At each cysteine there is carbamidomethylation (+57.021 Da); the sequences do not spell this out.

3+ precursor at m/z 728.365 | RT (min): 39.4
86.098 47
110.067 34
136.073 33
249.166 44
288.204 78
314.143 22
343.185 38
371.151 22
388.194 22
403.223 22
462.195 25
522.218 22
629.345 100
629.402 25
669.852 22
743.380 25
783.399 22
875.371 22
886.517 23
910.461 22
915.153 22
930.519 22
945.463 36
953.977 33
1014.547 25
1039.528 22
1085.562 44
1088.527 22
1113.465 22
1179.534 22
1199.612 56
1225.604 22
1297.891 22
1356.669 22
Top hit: IYSTQYDINAQKEPEDLR
Reliability: 0.90
Elemental formula: C95H147N25O34; Monoisotopic mass: 2182.0542 Da; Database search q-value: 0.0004; Order taken from the database: I1-Y2, T4-I8, Q11-E15, L17-R18
Ion assignments: 288.20 y2, 1199.61 y10, 86.10 immonium L/I, 249.17 a2, 1085.56 y9, 945.46 y16-NH3²⁺, 953.98 y16²⁺, 1014.55 y8, 403.22 y3, 910.46 y15²⁺

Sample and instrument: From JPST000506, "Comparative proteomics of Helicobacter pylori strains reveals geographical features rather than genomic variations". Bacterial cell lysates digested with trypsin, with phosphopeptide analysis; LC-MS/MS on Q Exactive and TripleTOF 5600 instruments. Sample details: organism: Helicobacter pylori. The protease here was trypsin.